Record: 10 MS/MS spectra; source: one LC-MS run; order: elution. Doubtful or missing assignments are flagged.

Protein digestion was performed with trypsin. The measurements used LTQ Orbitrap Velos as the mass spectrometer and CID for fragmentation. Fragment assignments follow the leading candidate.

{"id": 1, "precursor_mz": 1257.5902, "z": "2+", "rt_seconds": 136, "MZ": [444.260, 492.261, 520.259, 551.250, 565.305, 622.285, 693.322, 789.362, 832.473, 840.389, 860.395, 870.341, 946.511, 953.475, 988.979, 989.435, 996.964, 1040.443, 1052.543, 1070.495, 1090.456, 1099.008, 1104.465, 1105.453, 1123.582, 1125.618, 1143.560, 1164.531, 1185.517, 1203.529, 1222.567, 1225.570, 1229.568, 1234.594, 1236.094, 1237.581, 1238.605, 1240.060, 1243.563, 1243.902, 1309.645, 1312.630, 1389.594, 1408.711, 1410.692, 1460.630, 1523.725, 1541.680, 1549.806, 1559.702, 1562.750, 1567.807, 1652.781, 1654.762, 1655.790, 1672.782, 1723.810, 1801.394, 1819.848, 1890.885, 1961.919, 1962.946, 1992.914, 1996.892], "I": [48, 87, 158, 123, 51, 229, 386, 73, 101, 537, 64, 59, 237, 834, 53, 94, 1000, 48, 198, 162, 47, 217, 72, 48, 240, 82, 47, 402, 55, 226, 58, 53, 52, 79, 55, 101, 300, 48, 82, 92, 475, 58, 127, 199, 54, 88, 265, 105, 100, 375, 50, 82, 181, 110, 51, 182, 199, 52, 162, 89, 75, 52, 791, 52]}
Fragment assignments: y(5) = 551.250, y(6) +A = 622.285, y(7) +A = 693.322, y(8) +F = 840.389, y(9) +L = 953.475, y(10) +V = 1052.543, y(11) +A = 1123.582, y(12) +D = 1238.605, y(13) +A = 1309.645, y(14) +V = 1408.711, y(15) +D = 1523.725, y(16) +E = 1652.781, y(17) +A = 1723.810, y(20) +PGD = 1992.914, y(20)++ = 996.964, y(21)++ +F = 1070.495, y(22)++ +G = 1099.008, y(23)++ +M = 1164.531, b(5) = 520.259, b(8) +PGD = 789.362, b(9) +A = 860.395, b(10) +E = 989.435, b(11) +D = 1104.465, b(12) +V = 1203.529, b(14) +AD = 1389.594, b(15) +A = 1460.630, b(16) +V = 1559.702, b(17) +L = 1672.782, b(18) +F = 1819.848, b(19) +A = 1890.885, b(20) +A = 1961.919, b(12)-H2O = 1185.517, b(16)-H2O = 1541.680, b(17)-H2O = 1654.762, a(5) = 492.261
Ranked matches:
#1 IAMGFPGDAEDVADAVLFAASDMAK via the M+2 peak 0.99
Calculated mass: 2511.1662 Da
Matched intensity: 82%
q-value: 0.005

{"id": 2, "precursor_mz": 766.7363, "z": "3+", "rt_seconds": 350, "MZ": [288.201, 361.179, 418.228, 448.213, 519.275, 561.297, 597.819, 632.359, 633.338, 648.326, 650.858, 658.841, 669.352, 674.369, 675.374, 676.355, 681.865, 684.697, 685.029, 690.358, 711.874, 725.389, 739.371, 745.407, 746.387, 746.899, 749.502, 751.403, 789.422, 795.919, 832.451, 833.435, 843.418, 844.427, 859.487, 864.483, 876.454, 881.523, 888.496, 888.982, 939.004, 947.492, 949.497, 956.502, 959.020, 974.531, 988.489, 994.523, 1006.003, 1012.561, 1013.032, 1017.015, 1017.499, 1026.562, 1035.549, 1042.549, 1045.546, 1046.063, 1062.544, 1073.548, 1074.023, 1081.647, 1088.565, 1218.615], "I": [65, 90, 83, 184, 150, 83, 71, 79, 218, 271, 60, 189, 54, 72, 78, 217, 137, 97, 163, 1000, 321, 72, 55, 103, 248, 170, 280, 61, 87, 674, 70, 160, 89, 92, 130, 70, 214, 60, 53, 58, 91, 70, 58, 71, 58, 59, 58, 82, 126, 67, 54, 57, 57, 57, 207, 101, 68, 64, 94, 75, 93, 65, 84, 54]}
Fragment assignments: y(2) +IR = 288.201, y(5) +CEI = 633.338, y(6) +G = 690.358, y(7) +V = 789.422, y(8) +S = 876.454, y(9) +A = 947.492, y(12)++ +QQL = 658.841, y(15)++ +EEI = 844.427, y(19)++ = 1035.549, y(10)-H2O = 1042.549
Ranked matches:
#1 N[Deamidated]IPATLEEIQQLASVGCEIIR 0.85
Calculated mass: 2297.1937 Da
Precursor error: -2.9 ppm
Matched intensity: 27%

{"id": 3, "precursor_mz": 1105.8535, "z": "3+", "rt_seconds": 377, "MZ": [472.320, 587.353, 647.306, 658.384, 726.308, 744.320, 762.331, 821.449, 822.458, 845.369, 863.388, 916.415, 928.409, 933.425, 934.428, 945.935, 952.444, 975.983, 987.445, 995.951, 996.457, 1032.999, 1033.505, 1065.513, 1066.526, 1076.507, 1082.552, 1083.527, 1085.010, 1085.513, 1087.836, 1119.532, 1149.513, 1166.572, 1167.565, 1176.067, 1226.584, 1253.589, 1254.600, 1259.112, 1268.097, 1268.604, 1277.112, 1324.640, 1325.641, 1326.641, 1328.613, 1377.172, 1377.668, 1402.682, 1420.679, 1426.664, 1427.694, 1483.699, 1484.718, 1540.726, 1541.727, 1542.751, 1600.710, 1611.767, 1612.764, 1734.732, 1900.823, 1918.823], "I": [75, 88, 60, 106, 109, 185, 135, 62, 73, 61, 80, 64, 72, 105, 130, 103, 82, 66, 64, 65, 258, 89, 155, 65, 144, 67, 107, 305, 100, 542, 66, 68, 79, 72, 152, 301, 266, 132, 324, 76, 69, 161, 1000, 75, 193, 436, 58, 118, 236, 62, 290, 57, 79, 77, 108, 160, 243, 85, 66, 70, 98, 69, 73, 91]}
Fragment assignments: y(9) = 1082.552, y(17)++ = 975.983, y(18)++ +N = 1032.999, y(19)++ +T = 1083.527, y(21)++ +NA = 1176.067, y(22)++ +T = 1226.584, y(23)++ +T = 1277.112, y(24)++ +V = 1326.641, y(25)++ +T = 1377.172, y(26)++ +S = 1420.679, b(7) = 762.331, b(8) +T = 863.388, b(11) +TNA = 1149.513, y(9)-NH3 = 1065.513, y(21)-NH3++ = 1167.565, y(23)-H2O++ = 1268.097, y(23)-NH3++ = 1268.604, b(7)-H2O = 744.320, b(8)-H2O = 845.369, y(18)++ iso1 = 1033.505, y(9)-NH3 iso1 = 1066.526, y(25)++ iso1 = 1377.668
Ranked matches:
#1 MDQ[Deamidated]VSTVTTNATNTFDSFATVVEDVTNHIR via the M+1 peak 0.90
Calculated mass: 3313.5409 Da
Matched intensity: 49%

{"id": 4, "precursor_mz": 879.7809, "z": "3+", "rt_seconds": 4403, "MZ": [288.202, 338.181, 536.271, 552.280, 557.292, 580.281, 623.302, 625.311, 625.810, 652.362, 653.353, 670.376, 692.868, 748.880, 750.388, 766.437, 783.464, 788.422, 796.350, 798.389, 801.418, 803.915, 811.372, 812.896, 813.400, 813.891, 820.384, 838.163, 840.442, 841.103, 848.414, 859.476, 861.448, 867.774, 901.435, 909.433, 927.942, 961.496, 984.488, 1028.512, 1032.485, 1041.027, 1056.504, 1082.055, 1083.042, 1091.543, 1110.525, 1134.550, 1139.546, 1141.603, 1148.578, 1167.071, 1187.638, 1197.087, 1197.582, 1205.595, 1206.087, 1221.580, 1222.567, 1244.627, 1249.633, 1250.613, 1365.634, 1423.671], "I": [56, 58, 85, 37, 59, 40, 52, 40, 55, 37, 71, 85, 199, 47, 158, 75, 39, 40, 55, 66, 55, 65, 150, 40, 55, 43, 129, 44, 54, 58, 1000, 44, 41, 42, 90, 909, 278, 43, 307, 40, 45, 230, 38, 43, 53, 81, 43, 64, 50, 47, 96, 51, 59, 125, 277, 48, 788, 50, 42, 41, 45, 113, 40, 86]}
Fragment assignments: y(2) +IR = 288.202, y(14)++ = 812.896, y(16)++ +TE = 927.942, y(17)++ +I = 984.488, y(18)++ +L = 1041.027, y(19)++ +T = 1091.543, y(20)++ +N = 1148.578, y(21)++ +D = 1206.087, b(5) = 557.292, b(6) +L = 670.376, b(7) +I = 783.464, y(19)-NH3++ = 1083.042, y(21)-H2O++ = 1197.087, y(21)-NH3++ = 1197.582, b(6)-H2O = 652.362, b(6)-NH3 = 653.353, b(7)-NH3 = 766.437, b(21)-NH3++ = 1167.071, PNRPD internal = 580.281, y(14)++ iso1 = 813.400
Ranked matches:
#1 LIDNTLITEEAEQ[Deamidated]EGLPNRPDIR 0.50
#2 LIDNTLITEEAEQEGLPN[Deamidated]RPDIR 0.35

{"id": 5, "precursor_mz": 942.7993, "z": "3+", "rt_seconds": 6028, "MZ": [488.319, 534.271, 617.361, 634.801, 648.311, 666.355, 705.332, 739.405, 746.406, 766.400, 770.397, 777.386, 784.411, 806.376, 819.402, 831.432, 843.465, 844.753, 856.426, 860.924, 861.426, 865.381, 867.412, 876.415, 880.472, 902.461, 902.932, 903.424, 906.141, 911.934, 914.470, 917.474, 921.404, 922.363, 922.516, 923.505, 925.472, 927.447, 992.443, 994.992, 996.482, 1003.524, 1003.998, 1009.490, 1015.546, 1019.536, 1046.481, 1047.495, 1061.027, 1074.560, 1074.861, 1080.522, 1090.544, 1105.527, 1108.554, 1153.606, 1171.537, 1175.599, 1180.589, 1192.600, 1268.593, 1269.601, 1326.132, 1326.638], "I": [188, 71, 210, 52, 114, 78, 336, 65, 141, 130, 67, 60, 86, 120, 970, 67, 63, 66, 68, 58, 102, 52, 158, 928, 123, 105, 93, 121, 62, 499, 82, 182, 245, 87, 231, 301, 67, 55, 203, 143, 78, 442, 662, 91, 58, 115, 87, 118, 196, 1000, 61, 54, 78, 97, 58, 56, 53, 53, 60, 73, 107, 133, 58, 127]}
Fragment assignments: y(4) = 534.271, y(5) +N = 648.311, y(6) +G = 705.332, y(7) +T = 806.376, y(8) +D = 921.404, y(9) +A = 992.443, y(10) +I = 1105.527, y(11) +Y = 1268.593, y(11)++ = 634.801, y(16)++ = 876.415, y(17)++ +A = 911.934, y(19)++ +LA = 1003.998, b(7) = 819.402, b(9) +LA = 1003.524, b(10) +A = 1074.560, y(16)-H2O++ = 867.412, y(17)-H2O++ = 902.932, y(17)-NH3++ = 903.424, y(19)-H2O++ = 994.992, y(21)-NH3++ = 1080.522, y(23)-H2O++ = 1192.600, b(8)-H2O = 914.470, b(11)-H2O = 1153.606, b(12)-NH3 = 1269.601, b(13)-NH3 = 1326.638
Ranked matches:
#1 FEFPQGILAAPDGTIYIADTGNDMIR via the M+1 peak 0.90
Calculated mass: 2824.3742 Da
Matched intensity: 64%
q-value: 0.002

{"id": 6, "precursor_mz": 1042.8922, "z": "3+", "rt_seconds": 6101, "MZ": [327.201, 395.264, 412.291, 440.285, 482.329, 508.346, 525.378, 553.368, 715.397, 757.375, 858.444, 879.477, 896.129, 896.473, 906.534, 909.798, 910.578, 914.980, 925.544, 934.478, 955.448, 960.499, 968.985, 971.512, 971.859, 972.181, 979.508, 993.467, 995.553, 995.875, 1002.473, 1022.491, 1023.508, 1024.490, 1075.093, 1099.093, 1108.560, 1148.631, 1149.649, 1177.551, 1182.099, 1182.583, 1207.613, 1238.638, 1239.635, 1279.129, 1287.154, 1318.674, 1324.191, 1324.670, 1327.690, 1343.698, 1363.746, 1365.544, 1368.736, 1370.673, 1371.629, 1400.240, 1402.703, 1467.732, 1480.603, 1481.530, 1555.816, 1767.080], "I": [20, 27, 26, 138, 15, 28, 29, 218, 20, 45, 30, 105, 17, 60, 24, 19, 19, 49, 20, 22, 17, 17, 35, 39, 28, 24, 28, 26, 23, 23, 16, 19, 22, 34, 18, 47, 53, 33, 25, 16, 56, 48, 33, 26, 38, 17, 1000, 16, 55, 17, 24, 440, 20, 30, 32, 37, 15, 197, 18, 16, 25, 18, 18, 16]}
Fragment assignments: y(18)++ = 879.477, y(19)++ +A = 914.980, y(20)++ +E = 979.508, y(22)++ +EE = 1108.560, y(23)++ +F = 1182.099, y(24)++ +L = 1238.638, y(25)++ +P = 1287.154, y(26)++ +L = 1343.698, y(27)++ +I = 1400.240, b(4) = 327.201, b(5) +I = 440.285, b(6) +L = 553.368, b(9) +PLF = 910.578, b(13) = 1368.736, y(16)-H2O = 1555.816, a(5) = 412.291, a(6) = 525.378
Ranked matches:
#1 AAALILPLFEEEAPSGVSATVDRTLGGEIAK via the M+1 peak 0.90
Calculated mass: 3124.6656 Da
Matched intensity: 67%
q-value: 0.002

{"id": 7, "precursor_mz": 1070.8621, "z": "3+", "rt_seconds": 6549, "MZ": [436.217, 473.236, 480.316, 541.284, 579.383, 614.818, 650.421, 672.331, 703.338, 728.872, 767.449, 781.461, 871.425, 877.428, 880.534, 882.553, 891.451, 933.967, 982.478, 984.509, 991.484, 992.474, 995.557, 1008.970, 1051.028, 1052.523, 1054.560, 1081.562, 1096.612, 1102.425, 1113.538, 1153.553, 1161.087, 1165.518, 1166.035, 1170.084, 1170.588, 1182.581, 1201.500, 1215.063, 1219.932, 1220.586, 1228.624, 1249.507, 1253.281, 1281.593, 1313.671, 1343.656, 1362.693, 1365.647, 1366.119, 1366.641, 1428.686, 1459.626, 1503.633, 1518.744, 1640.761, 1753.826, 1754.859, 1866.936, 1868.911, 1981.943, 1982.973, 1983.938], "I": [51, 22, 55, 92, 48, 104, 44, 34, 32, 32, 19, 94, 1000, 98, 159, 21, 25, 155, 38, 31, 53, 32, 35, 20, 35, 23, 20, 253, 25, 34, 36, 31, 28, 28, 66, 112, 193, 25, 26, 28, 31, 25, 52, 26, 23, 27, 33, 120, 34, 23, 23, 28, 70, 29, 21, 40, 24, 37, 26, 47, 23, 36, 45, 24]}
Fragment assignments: y(6) = 703.338, y(8) +PA = 871.425, y(8)++ = 436.217, y(9) +I = 984.509, y(10) +P = 1081.562, y(10)++ = 541.284, y(11) +F = 1228.624, y(11)++ = 614.818, y(12) +D = 1343.656, y(12)++ = 672.331, y(13)++ +I = 728.872, y(16)++ +PDL = 891.451, y(21)++ = 1165.518, y(22)++ +V = 1215.063, y(25)++ +VAM = 1365.647, b(5) = 480.316, b(6) +V = 579.383, b(7) +A = 650.421, b(8) +M = 781.461, b(9) +V = 880.534, b(10) +D = 995.557, b(11) +T = 1096.612, b(13) +NC = 1313.671, b(14) +D = 1428.686, b(16) +PD = 1640.761, b(17) +L = 1753.826, b(18) +I = 1866.936, b(19) +D = 1981.943, IDFP internal = 473.236
Ranked matches:
#1 LGIPVVAMVDTNCDPDLIDFPIPANDDAIR via the M+1 peak 0.99
Calculated mass: 3208.5784 Da
Matched intensity: 64%
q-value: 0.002

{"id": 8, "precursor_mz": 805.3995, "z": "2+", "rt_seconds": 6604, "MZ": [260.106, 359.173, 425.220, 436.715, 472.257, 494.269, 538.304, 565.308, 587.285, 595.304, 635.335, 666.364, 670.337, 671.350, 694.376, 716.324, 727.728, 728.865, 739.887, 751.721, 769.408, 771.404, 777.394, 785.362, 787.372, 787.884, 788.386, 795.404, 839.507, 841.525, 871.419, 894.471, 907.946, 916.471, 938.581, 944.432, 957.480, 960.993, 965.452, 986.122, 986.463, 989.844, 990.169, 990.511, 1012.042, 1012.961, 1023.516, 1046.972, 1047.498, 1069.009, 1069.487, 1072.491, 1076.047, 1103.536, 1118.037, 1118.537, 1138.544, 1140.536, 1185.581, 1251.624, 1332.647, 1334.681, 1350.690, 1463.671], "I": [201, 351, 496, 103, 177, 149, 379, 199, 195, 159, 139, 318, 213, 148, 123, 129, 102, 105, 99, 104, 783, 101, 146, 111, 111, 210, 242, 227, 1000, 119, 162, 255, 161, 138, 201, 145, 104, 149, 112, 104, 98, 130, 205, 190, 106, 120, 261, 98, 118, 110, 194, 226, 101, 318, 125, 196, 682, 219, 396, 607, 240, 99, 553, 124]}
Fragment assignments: y(3) +FMK = 425.220, y(4) +L = 538.304, y(5) +Q = 666.364, y(6) +E = 795.404, y(7) +V = 894.471, y(8) +Q[Deamidated] = 1023.516, y(9) +D = 1138.544, y(10) +L = 1251.624, y(11) +V = 1350.690, y(12)++ +Q = 739.887, b(2) +MQ = 260.106, b(3) +V = 359.173, b(4) +L = 472.257, b(5) +D = 587.285, b(6) +Q[Deamidated] = 716.324, b(8) +VE = 944.432, b(9) +Q = 1072.491, b(10) +L = 1185.581, b(11) +F = 1332.647, b(12) +M = 1463.671, y(6)-H2O = 777.394
Ranked matches:
#1 MQVLDQ[Deamidated]VEQLFMK 0.99
Calculated mass: 1608.7892 Da
Precursor error: -2.9 ppm
Matched intensity: 44%
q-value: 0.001

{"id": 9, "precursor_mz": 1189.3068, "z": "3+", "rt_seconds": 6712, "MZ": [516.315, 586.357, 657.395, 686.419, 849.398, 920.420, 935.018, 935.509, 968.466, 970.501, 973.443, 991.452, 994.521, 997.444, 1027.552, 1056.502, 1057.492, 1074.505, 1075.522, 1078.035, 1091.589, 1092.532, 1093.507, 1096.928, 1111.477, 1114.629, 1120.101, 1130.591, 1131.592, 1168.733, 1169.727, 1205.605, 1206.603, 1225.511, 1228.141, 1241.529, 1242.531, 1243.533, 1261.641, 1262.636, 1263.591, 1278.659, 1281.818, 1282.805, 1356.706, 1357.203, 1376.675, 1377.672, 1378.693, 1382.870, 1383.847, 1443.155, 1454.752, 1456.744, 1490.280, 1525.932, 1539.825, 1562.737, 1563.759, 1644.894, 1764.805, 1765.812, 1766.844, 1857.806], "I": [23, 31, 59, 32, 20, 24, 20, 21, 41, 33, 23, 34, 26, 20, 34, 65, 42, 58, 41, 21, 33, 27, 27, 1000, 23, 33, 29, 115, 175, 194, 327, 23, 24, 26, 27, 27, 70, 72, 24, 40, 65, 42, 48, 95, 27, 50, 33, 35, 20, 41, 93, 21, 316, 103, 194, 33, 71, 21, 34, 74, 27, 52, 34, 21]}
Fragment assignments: y(19)++ = 935.018, y(22)++ +EAL = 1091.589, y(23)++ +G = 1120.101, y(25)++ +SE = 1228.141, y(26)++ +T = 1278.659, y(28)++ +GV = 1356.706, y(30)++ +PV = 1454.752, y(31)++ +A = 1490.280, y(32)++ +V = 1539.825, y(34)++ +PI = 1644.894, y(34)+++ = 1096.928, b(5) = 586.357, b(6) +A = 657.395, y(28)++ iso1 = 1357.203
Ranked matches:
#1 YIPIVAPVGVTSEGEALNINADEAAAVIAGALKAEK via the M+1 peak 0.90
Calculated mass: 3563.9087 Da
Matched intensity: 44%
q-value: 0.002

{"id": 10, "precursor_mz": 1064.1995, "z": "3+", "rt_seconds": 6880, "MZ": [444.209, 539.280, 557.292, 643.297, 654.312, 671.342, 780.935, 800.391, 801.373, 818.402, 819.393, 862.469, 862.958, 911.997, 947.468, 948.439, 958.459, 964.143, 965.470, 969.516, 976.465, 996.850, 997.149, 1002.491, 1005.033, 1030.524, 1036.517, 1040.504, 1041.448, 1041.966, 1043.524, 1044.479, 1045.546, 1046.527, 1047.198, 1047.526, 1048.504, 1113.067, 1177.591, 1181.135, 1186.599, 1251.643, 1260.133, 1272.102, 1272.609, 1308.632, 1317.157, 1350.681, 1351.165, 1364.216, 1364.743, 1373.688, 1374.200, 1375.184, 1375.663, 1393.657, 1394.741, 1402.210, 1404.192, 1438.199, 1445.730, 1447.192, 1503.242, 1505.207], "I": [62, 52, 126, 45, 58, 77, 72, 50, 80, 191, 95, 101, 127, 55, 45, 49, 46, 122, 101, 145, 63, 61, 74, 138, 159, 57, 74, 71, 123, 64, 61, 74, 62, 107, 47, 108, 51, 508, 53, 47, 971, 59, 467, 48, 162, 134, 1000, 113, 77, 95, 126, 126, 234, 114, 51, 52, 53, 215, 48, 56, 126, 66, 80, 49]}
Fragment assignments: y(15)++ = 780.935, y(16)++ +Y = 862.469, y(17)++ +V = 911.997, y(18)++ +D = 969.516, y(19)++ +A = 1005.033, y(21)++ +DT = 1113.067, y(22)++ +F = 1186.599, y(23)++ +F = 1260.133, y(24)++ +N = 1317.157, y(25)++ +I = 1373.688, y(26)++ +G = 1402.210, y(27)++ +S = 1445.730, y(28)++ +D = 1503.242, y(28)+++ = 1002.491, b(5) = 444.209, b(6) +I = 557.292, b(7) +N = 671.342, b(8) +F = 818.402, b(9) +F = 965.470, y(22)-H2O++ = 1177.591, y(24)-NH3++ = 1308.632, b(6)-H2O = 539.280, b(7)-NH3 = 654.312, b(8)-H2O = 800.391, b(8)-NH3 = 801.373, b(9)-H2O = 947.468, b(9)-NH3 = 948.439, y(25)++ iso1 = 1374.200
Ranked matches:
#1 ALDSGINFFDTADVYSEGLSETILGASLKR via the M+1 peak 0.90
Calculated mass: 3188.5877 Da
Matched intensity: 67%
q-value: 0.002